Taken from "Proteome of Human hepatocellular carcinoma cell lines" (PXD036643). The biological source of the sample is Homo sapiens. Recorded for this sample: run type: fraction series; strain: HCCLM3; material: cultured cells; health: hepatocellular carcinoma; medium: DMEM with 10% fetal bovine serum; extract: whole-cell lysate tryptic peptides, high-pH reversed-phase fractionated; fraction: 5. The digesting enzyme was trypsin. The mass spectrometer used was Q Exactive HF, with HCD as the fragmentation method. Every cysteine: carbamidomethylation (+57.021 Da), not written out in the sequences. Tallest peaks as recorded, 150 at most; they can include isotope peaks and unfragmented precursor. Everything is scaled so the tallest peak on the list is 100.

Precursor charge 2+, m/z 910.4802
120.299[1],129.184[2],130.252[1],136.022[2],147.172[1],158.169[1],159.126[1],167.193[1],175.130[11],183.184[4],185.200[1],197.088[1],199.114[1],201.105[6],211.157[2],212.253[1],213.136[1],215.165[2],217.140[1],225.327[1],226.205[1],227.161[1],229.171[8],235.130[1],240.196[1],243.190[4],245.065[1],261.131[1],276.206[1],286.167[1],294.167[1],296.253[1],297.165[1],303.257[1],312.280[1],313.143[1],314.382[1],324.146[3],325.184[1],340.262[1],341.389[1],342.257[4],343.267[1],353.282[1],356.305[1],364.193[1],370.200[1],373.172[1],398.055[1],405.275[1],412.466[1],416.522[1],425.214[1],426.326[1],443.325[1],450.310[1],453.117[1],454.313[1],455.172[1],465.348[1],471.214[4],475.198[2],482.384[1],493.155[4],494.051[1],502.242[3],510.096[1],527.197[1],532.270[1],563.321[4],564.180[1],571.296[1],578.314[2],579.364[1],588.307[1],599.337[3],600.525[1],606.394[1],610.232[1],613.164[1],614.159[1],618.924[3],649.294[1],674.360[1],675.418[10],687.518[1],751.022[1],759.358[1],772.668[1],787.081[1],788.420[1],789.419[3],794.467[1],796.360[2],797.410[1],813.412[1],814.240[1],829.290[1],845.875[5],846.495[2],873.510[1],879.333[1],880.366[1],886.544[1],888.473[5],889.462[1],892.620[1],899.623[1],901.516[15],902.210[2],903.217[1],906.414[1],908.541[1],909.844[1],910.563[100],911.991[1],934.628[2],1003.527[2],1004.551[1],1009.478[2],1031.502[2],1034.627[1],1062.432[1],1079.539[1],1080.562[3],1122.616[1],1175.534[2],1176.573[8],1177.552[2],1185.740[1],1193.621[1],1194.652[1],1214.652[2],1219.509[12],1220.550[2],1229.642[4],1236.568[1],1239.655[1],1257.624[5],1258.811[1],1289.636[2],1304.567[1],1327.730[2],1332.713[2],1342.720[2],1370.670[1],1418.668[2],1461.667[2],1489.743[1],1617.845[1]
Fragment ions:
y4: 563.321
y6 +PE: 789.419
y10: 1214.652
y11 +L: 1327.730
b9: 1031.502
b11 +PE: 1257.624
b12 +L: 1370.670
y5-H2O: 674.360
b4-H2O: 475.198
b5-H2O: 588.307
a9: 1003.527
a11: 1229.642
a12: 1342.720
Suggested sequence: EVIELPLTNPELFQR and a sodium ion in place of a proton (+21.982 Da), position not fixed by the fragments
Certainty: 40%